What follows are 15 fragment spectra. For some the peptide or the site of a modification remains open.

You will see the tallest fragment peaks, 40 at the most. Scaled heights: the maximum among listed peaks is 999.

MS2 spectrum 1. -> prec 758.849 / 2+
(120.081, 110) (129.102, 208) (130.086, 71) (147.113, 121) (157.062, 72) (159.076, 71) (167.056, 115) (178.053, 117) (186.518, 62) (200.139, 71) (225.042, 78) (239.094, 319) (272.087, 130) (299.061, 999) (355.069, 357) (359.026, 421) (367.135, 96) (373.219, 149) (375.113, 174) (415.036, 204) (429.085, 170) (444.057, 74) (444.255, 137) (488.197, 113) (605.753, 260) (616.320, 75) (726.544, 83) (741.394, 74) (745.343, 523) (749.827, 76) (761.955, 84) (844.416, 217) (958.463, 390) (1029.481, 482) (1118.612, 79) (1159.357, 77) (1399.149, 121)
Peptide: SDGDLANVED[Carbamidomethyl]APTR [0.40]; alternatively SDGDLANVE[Carbamidomethyl]DAPTR [0.35]
Peak labels (first sequence): y3 (373.219), b4 (375.113), y4 (444.255), b5 (488.197), y6 (745.343), prec-H2O++ (749.827), y7 (844.416), y8 (958.463), y9 (1029.481)

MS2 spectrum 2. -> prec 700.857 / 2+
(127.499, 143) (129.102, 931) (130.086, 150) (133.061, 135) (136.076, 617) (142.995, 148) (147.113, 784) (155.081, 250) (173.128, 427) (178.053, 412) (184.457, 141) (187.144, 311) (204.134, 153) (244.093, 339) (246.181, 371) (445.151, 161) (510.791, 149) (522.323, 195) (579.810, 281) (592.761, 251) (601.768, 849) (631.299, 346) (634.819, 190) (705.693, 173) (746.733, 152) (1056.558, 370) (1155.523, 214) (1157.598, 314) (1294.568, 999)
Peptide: DQTGKE[Carbamidomethyl]YYIVK [0.60]; alternatively DQTGK[Carbamidomethyl]EYYIVK [0.15]
Peak labels (first sequence): y1-H2O (129.102), y1-NH3 (130.086), Y immonium (136.076), y1 (147.113), b2 (244.093), y2 (246.181), y4 (522.323), y10-NH3++ (634.819), y8 (1056.558), b9 (1155.523), y9 (1157.598)

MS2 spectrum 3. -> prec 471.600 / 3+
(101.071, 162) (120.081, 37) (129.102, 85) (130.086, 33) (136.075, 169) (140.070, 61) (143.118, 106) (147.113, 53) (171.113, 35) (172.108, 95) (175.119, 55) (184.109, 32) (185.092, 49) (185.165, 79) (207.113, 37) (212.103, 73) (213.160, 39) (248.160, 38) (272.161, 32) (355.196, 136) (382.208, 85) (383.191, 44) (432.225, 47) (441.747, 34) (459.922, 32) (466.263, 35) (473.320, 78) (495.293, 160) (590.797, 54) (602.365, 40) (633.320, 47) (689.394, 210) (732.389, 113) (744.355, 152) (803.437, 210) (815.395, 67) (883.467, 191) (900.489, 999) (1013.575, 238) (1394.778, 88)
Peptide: QTGILPNSE[Carbamidomethyl]LRK [0.40]
Peak labels: a1 (101.071), y1-H2O (129.102), y1-NH3 (130.086), GI-CO internal (143.118), y1 (147.113), GI internal (171.113), b2-H2O (212.103), TGI internal (272.161), b4-H2O (382.208), b4-NH3 (383.191), y7-H2O++ (441.747), b5-H2O (495.293), y4 (602.365), y5 (689.394), y6 (803.437), y7-NH3 (883.467), y7 (900.489), y8 (1013.575)

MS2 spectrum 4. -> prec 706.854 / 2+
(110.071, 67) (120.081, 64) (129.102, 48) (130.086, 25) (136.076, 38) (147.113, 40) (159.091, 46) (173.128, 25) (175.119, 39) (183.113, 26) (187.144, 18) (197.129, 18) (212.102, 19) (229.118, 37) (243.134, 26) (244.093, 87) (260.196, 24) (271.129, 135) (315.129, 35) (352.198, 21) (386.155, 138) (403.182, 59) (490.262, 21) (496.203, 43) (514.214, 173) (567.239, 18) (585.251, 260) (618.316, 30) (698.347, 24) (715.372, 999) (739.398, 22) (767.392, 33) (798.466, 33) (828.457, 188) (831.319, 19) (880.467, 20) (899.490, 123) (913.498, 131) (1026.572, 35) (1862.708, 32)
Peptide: [Formyl]-EIDQALPGASVER [0.90]
Backbone bonds with an ion: 8 of 12
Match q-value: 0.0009
Peak labels: y1 (175.119), ID internal (229.118), a2 (243.134), DQ internal (244.093), b2 (271.129), DQA internal (315.129), b3 (386.155), y4 (490.262), b4-H2O (496.203), b4 (514.214), b5-H2O (567.239), b5 (585.251), y6 (618.316), y7 (715.372), y8 (828.457), y9 (899.490)

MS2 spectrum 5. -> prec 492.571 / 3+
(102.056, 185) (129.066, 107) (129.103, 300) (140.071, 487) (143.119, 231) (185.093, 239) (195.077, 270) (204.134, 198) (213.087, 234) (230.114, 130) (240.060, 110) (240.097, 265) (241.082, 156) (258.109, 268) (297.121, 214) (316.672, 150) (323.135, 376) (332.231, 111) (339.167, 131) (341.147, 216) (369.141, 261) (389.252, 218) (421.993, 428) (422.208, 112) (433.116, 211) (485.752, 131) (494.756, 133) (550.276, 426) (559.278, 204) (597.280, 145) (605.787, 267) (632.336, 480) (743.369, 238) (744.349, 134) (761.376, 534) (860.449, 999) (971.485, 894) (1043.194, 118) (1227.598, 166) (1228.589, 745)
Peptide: ETQEQVENEGKK[Carbamidomethyl] [0.40]; alternatively ETQEQVENEGK[Carbamidomethyl]K [0.25]; alternatively ETQEQVENE[Carbamidomethyl]GKK [0.10]
Peak labels (first sequence): a1 (102.056), y1 (204.134), b2-H2O (213.087), TQ internal (230.114), QE-H2O internal (240.097), QE internal (258.109), y5++ (316.672), y2 (332.231), b3-H2O (341.147), y3 (389.252), y8-H2O++ (485.752), y8++ (494.756), y9-H2O++ (550.276), y9++ (559.278), y5 (632.336), y6-H2O (743.369), y6-NH3 (744.349), y6 (761.376), y7 (860.449), y8-NH3 (971.485), y10-H2O (1227.598), y10-NH3 (1228.589)

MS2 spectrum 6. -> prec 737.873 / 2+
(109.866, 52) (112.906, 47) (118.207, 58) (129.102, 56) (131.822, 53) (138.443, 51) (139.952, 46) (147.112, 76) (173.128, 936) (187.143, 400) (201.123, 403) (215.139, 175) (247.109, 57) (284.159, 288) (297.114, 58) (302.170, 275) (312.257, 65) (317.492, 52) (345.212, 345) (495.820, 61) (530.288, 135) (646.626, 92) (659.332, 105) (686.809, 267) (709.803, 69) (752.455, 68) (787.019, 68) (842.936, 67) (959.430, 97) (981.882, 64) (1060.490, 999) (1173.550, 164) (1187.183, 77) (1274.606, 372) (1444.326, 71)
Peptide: TVTITS[Formyl]NAEGQPTK [0.80]
Peak labels: y1-H2O (129.102), y1 (147.112), a2 (173.128), TI-CO internal (187.143), b2 (201.123), TI internal (215.139), b3-H2O (284.159), b3 (302.170), y3 (345.212), y5 (530.288), y6 (659.332), y9 (959.430), y10 (1060.490), y12 (1274.606)

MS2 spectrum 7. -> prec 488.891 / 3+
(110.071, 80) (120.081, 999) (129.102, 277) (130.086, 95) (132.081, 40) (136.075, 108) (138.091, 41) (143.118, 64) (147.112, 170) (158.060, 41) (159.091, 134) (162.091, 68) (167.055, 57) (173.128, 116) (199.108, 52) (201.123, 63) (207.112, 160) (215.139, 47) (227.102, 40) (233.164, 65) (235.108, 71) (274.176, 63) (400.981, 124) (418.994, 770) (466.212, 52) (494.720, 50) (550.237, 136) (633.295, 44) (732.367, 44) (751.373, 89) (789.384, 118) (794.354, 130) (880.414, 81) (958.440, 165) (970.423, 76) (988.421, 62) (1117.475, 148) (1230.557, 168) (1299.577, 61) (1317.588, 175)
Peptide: FSIEGHTDN[Deamidated]TGSAK [0.85]
Backbone bonds with an ion: 7 of 13
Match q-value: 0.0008
Protein: Thrombospondin type 3 repeat-containing protein (SAMN05444388_109118, A0A1M5S404)
Organism: Flavobacterium johnsoniae
Peak labels: H immonium (110.071), F immonium (120.081), y1-H2O (129.102), y1-NH3 (130.086), y1 (147.112), y2-NH3 (201.123), a2 (207.112), b2 (235.108), y9++ (466.212), y10++ (494.720), y11-H2O++ (550.237), y8 (794.354), y10-H2O (970.423), y10 (988.421), y11 (1117.475), y12 (1230.557), y13-H2O (1299.577), y13 (1317.588)

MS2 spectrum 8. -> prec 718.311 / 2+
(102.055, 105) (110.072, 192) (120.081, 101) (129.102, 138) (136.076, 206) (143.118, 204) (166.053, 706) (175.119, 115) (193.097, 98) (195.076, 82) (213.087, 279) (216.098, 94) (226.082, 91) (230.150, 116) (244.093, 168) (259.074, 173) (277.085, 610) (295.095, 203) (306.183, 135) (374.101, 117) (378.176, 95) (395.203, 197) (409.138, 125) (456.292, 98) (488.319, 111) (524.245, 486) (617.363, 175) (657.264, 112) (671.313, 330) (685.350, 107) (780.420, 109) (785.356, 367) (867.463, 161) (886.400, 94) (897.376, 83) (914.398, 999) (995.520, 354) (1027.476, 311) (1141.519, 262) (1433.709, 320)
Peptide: [Carbamidomethyl]-SLHEFNELNEM[Oxidation] [0.55]; alternatively SLH[Carbamidomethyl]EFNELNEM[Oxidation] [0.20]
Peak labels (first sequence): E immonium (102.055), H immonium (110.072), F immonium (120.081), y1 (166.053), NE-CO internal (216.098), NE-H2O internal (226.082), a2 (230.150), NE internal (244.093), y2-H2O (277.085), y2 (295.095), b3 (395.203), y3 (409.138), b4 (524.245), b5 (671.313), b6 (785.356), a7 (886.400), b7-NH3 (897.376), b7 (914.398), b8 (1027.476), b9 (1141.519)

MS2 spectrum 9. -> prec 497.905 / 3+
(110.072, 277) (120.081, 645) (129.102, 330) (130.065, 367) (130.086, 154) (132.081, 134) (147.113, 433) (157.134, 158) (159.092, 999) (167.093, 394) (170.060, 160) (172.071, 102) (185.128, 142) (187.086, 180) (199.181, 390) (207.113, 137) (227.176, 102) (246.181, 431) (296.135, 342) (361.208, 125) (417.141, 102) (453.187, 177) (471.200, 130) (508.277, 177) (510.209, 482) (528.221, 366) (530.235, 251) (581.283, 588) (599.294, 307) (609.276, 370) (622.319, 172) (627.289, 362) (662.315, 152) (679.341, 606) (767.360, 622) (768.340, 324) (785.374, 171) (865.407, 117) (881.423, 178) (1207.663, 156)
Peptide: [Carbamidomethyl]-EFHGVWGNFDVK [0.55]; alternatively EFH[Carbamidomethyl]GVWGNFDVK [0.10]; alternatively E[Carbamidomethyl]FHGVWGNFDVK [0.10]
Peak labels (first sequence): H immonium (110.072), F immonium (120.081), y1-H2O (129.102), y1-NH3 (130.086), y1 (147.113), W immonium (159.092), GN internal (172.071), y2 (246.181), y3 (361.208), b3-H2O (453.187), b3 (471.200), y4 (508.277), b4-H2O (510.209), b4 (528.221), a5 (599.294), b5-H2O (609.276), y5 (622.319), b5 (627.289), y6-NH3 (662.315), y6 (679.341)

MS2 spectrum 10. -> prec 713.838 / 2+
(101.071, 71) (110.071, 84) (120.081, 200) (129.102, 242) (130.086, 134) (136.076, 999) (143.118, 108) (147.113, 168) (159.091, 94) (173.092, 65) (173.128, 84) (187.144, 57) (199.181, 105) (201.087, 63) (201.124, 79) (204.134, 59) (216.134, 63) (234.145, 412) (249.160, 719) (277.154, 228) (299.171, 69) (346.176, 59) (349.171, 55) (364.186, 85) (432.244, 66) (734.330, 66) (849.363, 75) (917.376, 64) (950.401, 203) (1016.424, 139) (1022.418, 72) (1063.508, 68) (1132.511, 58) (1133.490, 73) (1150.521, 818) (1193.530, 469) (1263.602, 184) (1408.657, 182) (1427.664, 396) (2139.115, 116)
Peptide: YLSLTDYSLDSK and a sodium ion in place of a proton (+21.982 Da), position not fixed by the fragments [0.90]
Peak labels: y1-H2O (129.102), y1-NH3 (130.086), Y immonium (136.076), y1 (147.113), LS-CO internal (173.128), LS internal (201.124), y2-H2O (216.134), y2 (234.145), a2 (249.160), b2 (277.154), b3-H2O (346.176), y3 (349.171), b3 (364.186), y7 (849.363), y8 (950.401), y10-H2O (1132.511), y10-NH3 (1133.490), y10 (1150.521), b10 (1193.530), y11 (1263.602)

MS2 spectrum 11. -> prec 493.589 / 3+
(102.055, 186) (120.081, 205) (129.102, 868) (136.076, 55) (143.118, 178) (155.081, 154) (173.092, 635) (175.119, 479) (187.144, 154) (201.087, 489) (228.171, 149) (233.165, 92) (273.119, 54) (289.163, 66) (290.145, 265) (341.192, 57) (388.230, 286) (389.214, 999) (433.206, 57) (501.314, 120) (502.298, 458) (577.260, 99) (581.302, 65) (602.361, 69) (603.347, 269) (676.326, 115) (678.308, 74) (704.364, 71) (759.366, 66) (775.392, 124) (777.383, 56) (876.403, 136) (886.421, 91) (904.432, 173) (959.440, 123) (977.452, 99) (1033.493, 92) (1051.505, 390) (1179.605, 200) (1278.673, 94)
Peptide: AEVKFEGDTLVN[Deamidated]R [0.99]
Backbone bonds with an ion: 10 of 12
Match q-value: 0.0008
Protein: Green fluorescent protein (GFP, P42212)
Organism: Aequorea victoria
Peak labels: E immonium (102.055), F immonium (120.081), a2 (173.092), y1 (175.119), b2 (201.087), VK internal (228.171), y2-NH3 (273.119), y2 (290.145), y3 (389.214), y4 (502.298), y10-H2O++ (581.302), y5 (603.347), b6 (704.364), y7 (775.392), b8 (876.403), y8-H2O (886.421), y8 (904.432), b9-H2O (959.440), b9 (977.452), y9-H2O (1033.493), y9 (1051.505), y10 (1179.605), y11 (1278.673)

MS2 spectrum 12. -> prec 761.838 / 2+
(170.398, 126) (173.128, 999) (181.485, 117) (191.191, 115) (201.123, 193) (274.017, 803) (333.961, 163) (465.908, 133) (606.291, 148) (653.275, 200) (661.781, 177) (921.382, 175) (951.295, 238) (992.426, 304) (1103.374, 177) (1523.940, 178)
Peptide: TVGDGTAE[Carbamidomethyl]EGAM[Oxidation]SPK [0.20]; alternatively TVGDGTAEE[Carbamidomethyl]GAM[Oxidation]SPK [0.20]
Peak labels (first sequence): a2 (173.128), b2 (201.123), y6 (606.291), y13-NH3++ (653.275), y13++ (661.781), y8 (921.382), y9 (992.426)

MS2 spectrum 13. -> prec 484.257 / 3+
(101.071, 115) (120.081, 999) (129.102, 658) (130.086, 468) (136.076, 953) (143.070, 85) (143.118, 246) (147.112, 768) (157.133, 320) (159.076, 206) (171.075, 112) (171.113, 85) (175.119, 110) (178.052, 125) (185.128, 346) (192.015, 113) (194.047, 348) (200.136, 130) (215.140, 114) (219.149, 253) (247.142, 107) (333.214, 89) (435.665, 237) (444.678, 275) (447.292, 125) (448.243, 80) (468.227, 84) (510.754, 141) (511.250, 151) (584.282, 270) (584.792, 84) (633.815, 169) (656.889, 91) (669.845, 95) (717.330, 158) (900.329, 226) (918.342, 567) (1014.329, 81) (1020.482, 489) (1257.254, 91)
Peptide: IAVFSENAD[Carbamidomethyl]TAKK [0.20]; alternatively IAVFSE[Carbamidomethyl]NADTAKK [0.15]
Peak labels (first sequence): F immonium (120.081), y1-H2O (129.102), y1-NH3 (130.086), AV-CO internal (143.118), y1 (147.112), a2 (157.133), AV internal (171.113), b2 (185.128), VF-CO internal (219.149), VF internal (247.142), y4 (447.292), y9++ (510.754), y10++ (584.282), y11++ (633.815), y9 (1020.482)

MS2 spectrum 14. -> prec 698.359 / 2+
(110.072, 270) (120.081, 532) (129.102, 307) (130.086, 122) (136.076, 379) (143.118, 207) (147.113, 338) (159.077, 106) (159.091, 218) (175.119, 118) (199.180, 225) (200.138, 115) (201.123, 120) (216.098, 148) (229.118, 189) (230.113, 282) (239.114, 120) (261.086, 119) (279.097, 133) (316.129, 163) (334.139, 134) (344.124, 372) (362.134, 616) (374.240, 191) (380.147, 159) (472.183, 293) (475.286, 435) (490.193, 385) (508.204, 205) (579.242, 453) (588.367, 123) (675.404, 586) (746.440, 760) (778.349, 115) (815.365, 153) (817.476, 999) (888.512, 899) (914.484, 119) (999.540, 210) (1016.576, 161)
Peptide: [Formyl]-YSTQAAASITNIK [0.90]
Backbone bonds with an ion: 10 of 12
Protein: Tetratricopeptide repeat-containing protein (SAMN05444388_105333, A0A1M5PDG3)
Organism: Flavobacterium johnsoniae
Peak labels: y1-H2O (129.102), y1-NH3 (130.086), Y immonium (136.076), y1 (147.113), AS internal (159.077), SI internal (201.123), TN internal (216.098), TQ internal (230.113), b2-H2O (261.086), b2 (279.097), b3-H2O (362.134), y3 (374.240), b3 (380.147), y4 (475.286), b4-H2O (490.193), b4 (508.204), b5 (579.242), y5 (588.367), y6 (675.404), y7 (746.440), y8 (817.476), y9 (888.512), y10-NH3 (999.540), y10 (1016.576)

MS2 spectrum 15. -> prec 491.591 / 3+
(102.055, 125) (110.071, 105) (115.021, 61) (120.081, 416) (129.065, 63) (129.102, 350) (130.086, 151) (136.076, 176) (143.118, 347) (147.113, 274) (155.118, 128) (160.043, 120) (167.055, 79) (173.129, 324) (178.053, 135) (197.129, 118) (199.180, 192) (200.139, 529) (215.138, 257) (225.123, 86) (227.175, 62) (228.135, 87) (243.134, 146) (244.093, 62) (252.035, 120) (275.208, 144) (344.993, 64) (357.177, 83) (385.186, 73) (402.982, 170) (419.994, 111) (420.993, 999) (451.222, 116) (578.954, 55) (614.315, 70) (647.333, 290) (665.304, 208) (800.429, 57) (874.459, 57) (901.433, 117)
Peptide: [Carbamidomethyl]-GIELENIDAADKK [0.65]
Peak labels: E immonium (102.055), y1-H2O (129.102), y1-NH3 (130.086), y1 (147.113), a2 (200.139), b2 (228.135), y2 (275.208), b3 (357.177), y11-H2O++ (614.315), y6 (647.333), y8 (874.459)

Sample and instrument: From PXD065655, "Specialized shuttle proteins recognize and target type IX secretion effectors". The material is from Flavobacterium johnsoniae. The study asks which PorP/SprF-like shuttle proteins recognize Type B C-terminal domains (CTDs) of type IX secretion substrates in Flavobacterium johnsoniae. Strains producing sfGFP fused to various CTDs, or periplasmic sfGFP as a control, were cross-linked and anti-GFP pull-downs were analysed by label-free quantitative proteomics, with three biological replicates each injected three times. Digestion enzyme: trypsin. The mass spectrometer used for acquisition was Q Exactive Plus. Note that fragments of known charge are reported as if singly charged.